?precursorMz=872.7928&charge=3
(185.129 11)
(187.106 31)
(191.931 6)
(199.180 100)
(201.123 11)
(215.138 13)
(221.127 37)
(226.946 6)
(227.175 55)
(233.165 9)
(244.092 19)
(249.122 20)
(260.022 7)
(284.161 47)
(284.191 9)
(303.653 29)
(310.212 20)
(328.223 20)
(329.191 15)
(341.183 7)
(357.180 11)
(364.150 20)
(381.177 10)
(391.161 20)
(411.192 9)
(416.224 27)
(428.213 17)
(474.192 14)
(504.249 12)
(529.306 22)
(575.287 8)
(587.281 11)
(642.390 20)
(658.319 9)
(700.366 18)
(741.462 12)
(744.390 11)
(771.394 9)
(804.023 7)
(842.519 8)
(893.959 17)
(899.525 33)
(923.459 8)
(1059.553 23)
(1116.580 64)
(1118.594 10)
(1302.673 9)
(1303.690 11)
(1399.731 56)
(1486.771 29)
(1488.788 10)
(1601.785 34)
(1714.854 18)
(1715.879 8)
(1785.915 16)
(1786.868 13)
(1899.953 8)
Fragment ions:
  329.191 y3
  416.224 y4
  529.306 y5
  642.390 y6
  741.462 y7
  842.519 y8
  899.525 y9
  1059.553 y10
  1116.580 y11
  1302.673 y12
  1399.731 y13
  700.366 y13 2+
  1486.771 y14
  1601.785 y15
  1714.854 y16
  1785.915 y17
  227.175 b2
  328.223 b3
  310.212 b3-H2O
  199.180 a2
  185.129 int. LA
  201.123 int. TV
  215.138 int. LT
  221.127 int. TF-CO
  244.092 int. DQ
  249.122 int. TF
  284.161 int. PK[+58.0055]
  341.183 int. PK[+58.0055]G
  364.150 int. TFD
  391.161 int. FDQ
  428.213 int. DQLA
Top candidate: ILTFDQLALDSPK[+58.0055]GC[+57.0215]GTVLLSGPR
Match confidence: moderate
Measured neutral mass: 2615.357 Da

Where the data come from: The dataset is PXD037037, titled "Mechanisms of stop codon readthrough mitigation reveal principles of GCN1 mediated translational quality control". Species in the dataset: Caenorhabditis elegans and Homo sapiens. The digest was prepared with trypsin. Instrument used: Q Exactive HF. Fragmentation used: HCD.